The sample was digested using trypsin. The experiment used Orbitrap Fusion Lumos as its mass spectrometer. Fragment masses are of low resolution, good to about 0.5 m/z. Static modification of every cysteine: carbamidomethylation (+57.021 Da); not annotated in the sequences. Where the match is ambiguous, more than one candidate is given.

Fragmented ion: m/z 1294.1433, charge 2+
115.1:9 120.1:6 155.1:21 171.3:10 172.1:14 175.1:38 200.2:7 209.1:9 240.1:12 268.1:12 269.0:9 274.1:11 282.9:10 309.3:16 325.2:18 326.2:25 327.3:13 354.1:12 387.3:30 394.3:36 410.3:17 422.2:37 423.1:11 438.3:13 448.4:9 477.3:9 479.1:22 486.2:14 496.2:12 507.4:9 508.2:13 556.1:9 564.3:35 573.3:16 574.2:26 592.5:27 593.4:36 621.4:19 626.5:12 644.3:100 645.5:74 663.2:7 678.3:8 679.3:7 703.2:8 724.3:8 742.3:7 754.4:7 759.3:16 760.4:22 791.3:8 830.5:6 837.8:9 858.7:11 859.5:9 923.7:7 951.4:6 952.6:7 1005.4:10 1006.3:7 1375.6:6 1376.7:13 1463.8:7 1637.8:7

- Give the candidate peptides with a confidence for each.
  AGAPGPGLGLCSSSPTGDFVDASVLVR
Match probability: 99%
Not ruled out: none found

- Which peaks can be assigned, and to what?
  175.1 [y1+ +R], 274.1 [y2+ +V], 387.3 [y3+ +L], 486.2 [y4+ +V], 573.3 [y5+ +S], 644.3 [y6+ +A], 759.3 [y7+ +D], 858.7 [y8+ +V], 1005.4 [y9+ +F], 1375.6 [y13+], 200.2 [b3+ +AGA], 354.1 [b5+ +PG], 508.2 [b7+ +PG], 621.4 [b8+ +L], 678.3 [b9+ +G], 791.3 [b10+ +L], 951.4 [b11+ +C], 556.1 [y5-NH3+], 742.3 [y7-NH3+], 172.1 [a3+], 326.2 [a5+], 593.4 [a8+], 120.1 [Imm-F], 1006.3 [y9+ isotope]